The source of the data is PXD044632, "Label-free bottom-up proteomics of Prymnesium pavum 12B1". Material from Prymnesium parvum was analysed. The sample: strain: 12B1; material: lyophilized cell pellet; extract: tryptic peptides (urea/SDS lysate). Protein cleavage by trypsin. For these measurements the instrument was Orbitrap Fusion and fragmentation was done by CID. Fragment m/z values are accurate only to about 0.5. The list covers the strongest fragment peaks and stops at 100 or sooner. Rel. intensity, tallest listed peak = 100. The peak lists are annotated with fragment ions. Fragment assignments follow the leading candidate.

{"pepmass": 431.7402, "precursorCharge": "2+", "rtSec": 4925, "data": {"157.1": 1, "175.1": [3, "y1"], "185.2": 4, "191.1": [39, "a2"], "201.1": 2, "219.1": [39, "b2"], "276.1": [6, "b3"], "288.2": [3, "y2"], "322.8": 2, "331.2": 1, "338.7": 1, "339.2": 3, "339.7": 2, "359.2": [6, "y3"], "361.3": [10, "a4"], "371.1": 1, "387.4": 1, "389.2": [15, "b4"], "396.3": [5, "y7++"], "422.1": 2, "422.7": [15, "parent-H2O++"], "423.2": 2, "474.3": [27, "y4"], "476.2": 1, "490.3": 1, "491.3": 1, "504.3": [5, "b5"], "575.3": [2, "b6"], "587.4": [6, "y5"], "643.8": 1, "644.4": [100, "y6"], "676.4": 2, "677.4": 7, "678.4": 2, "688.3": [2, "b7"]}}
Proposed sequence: AFGLDALR
Probability: 0.99
Mods: none; Chemical formula: C39H63N11O11; Calculated mass: 861.4709 Da; Mass error: -5.8 ppm; Share of listed intensity explained: 88%; Bond coverage: 7 of 7; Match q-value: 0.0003; Protein match: UMP-CMP kinase (AB1Y20_013630, A0AB34IH69); Neutral mass: 861.466 Da